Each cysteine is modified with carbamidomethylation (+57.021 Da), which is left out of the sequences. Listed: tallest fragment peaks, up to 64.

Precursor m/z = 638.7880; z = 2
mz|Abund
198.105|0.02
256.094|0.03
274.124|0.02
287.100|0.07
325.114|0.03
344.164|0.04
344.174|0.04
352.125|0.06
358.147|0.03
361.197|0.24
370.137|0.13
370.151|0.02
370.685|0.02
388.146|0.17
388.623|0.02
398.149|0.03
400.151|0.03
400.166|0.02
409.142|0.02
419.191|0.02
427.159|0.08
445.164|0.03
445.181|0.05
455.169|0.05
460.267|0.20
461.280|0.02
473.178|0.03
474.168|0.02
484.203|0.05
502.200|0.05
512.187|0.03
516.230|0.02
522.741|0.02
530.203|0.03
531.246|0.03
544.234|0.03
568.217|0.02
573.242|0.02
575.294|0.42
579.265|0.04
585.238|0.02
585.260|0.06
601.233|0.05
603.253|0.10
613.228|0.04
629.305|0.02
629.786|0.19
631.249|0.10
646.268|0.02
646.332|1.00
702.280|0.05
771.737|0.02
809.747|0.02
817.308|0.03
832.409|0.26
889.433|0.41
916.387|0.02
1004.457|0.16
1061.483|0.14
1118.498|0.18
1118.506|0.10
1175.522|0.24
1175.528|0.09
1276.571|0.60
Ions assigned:
mz,ion
361.20,y2
460.27,y3
575.29,y4
646.33,y5
832.41,y6
889.43,y7
1004.46,y8
1061.48,y9
531.25,y9++
1118.50,y10
1175.52,y11
388.15,b5
445.16,b6
631.25,b7
702.28,b8
817.31,b9
916.39,b10
344.17,y2-NH3
629.31,y5-NH3
579.27,y11-H2O++
370.14,b5-H2O
427.16,b6-H2O
613.23,b7-H2O
603.25,a7
629.79,p-H2O++
1276.57,p
287.10,internal GGGD
What it could be:
* TGGGDGWADVWR (99%)
Modifications: none; Calculated mass: 1275.5632 Da; Precursor mass error: -1.4 ppm; Explained intensity: 81%; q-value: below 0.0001; Protein match: site-specific DNA-methyltransferase (adenine-specific) (CCNA_00869, A0A0H3C6H9); Organism: Caulobacter vibrioides; Measured neutral mass: 1275.561 Da; Order not shown by the fragments: W11-R12

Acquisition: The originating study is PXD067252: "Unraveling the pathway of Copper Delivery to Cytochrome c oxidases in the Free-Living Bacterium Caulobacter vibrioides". This sample is of Caulobacter vibrioides NA1000 origin. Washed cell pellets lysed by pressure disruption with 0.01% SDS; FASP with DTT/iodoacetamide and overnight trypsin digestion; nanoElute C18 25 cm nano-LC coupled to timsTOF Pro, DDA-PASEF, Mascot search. Conditions of this sample: strain: NA1000; material: whole cells. Digested with trypsin. Instrument of acquisition: timsTOF Pro.